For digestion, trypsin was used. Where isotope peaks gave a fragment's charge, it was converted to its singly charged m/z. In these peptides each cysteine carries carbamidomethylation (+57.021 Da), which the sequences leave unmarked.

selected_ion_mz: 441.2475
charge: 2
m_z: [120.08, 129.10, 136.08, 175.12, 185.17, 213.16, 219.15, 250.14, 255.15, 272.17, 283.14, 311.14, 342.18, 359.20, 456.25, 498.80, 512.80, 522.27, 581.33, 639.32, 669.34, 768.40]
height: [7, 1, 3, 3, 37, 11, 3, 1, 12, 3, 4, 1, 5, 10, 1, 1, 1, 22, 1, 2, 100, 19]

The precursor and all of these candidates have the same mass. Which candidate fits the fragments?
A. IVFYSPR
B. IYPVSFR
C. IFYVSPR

A (IVFYSPR). Matches among the b and y ions: 7 for A, 2 for B and 4 for C.

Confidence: 99%
Peaks accounted for: 175.12 y1, 272.17 y2, 359.20 y3, 522.27 y4, 669.34 y5, 768.40 y6, 213.16 b2, 255.15 y2-NH3, 342.18 y3-NH3, 185.17 a2, 283.14 internal FY-CO, 311.14 internal FY, 120.08 Imm-F, 136.08 Imm-Y